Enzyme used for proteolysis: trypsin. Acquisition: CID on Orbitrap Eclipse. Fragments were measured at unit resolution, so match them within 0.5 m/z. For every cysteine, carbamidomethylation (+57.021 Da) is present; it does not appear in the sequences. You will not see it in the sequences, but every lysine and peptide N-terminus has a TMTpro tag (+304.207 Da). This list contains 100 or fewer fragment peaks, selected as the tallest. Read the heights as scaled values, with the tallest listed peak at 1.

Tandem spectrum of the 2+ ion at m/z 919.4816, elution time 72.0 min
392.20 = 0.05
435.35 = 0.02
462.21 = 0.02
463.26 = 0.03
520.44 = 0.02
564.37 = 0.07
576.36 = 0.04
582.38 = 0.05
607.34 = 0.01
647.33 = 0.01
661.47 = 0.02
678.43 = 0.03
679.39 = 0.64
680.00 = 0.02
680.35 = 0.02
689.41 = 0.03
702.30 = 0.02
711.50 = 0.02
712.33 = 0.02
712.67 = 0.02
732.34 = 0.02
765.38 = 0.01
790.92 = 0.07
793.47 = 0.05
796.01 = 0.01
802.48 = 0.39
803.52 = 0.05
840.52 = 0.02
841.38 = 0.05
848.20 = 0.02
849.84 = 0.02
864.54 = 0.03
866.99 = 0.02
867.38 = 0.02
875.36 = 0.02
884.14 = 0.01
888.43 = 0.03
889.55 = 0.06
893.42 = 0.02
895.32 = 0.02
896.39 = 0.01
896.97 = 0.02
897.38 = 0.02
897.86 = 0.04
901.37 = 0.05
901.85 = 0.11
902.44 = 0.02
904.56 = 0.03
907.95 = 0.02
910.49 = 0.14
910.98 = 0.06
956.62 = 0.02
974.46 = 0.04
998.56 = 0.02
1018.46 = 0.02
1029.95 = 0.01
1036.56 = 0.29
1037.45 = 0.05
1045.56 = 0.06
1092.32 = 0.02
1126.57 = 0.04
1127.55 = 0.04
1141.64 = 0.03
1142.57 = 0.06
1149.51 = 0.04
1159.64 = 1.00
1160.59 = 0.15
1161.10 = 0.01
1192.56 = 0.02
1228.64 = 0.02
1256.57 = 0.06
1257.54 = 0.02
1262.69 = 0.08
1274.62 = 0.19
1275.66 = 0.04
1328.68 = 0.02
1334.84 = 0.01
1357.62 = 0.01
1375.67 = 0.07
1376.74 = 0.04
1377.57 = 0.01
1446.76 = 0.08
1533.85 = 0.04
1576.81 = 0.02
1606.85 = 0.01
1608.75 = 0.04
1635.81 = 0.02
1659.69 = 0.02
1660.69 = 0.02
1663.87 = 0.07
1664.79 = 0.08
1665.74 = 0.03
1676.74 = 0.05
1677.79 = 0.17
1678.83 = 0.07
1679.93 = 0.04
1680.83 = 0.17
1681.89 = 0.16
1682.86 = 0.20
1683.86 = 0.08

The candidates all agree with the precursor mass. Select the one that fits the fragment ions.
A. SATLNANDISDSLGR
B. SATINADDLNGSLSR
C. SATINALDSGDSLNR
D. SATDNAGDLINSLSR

Choice D (SATDNAGDLINSLSR). Matched b and y ions per candidate: 9 for A, 12 for B, 9 for C and 21 for D.

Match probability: 0.99
Explained peaks:
y_5 576.36
y_6 689.41
y_7 802.48
y_9 974.46
y_10 1045.56
y_11 1159.64
y_12 1274.62
y_13 1375.67
y_14 1446.76
b_1 392.20
b_2 463.26
b_3 564.37
b_4 679.39
b_5 793.47
b_6 864.54
b_8 1036.56
b_9 1149.51
b_10 1262.69
b_11 1376.74
b_13 1576.81
b_14 1663.87
y_11-H2O 1141.64
y_11-NH3 1142.57
y_12-H2O 1256.57
b_7-NH3 904.56
b_8-H2O 1018.46
p-H2O++ 910.49
y_7 13C 803.52
b_8 13C 1037.45
y_11 13C 1160.59
y_12 13C 1275.66
b_11 13C 1377.57
b_14 13C 1664.79